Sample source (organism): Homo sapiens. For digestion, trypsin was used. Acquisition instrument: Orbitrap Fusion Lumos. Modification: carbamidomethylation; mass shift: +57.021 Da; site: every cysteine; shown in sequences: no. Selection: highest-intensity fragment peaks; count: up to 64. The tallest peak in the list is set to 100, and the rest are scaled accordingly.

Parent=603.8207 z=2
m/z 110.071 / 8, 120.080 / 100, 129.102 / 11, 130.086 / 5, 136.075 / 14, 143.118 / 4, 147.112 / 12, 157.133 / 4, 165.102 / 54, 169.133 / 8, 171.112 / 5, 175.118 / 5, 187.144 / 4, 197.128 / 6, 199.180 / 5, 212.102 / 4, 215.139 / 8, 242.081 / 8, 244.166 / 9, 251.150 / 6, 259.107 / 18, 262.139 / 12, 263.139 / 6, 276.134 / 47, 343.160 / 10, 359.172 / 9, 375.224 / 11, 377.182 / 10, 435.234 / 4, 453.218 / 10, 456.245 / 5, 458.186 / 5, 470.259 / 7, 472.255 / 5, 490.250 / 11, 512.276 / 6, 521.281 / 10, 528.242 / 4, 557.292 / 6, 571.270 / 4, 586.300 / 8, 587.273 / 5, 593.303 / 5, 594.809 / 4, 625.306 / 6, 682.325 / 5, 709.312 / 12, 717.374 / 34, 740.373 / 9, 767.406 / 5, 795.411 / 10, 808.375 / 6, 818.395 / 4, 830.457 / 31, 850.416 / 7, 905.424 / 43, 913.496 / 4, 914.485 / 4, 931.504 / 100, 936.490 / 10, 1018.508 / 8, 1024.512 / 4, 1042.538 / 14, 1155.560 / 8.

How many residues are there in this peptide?
Its length is 10 residues.

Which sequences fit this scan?
FQTLINDLDK [almost certain]

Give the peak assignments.
120.080 is imm(F), 931.504 is y8, 276.134 is b2, 717.374 is y6, 830.457 is y7, 259.107 is b2-NH3, 147.112 is y1, 262.139 is y2, 490.250 is y4, 375.224 is y3, 129.102 is y1-H2O, 377.182 is b3, 343.160 is int(IND), 521.281 is y9-H2O^2+, 359.172 is b3-H2O, 215.139 is int(TL), 197.128 is int(TL-H2O), 472.255 is b4-H2O, 130.086 is y1-NH3, 458.186 is int(NDLD), 456.245 is int(LIND), 914.485 is y8-NH3, 913.496 is y8-H2O, 187.144 is int(TL-CO)

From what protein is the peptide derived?
Disheveled-associated activator of morphogenesis 1 (DAAM1, Q9Y4D1), residues 257 to 266.

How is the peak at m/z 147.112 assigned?
You are looking at y1 at m/z 147.112, which corresponds to the last residue (K), charge 1+.

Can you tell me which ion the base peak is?
The peak at m/z 120.080 is assigned to imm(F), which represents the immonium ion of phenylalanine.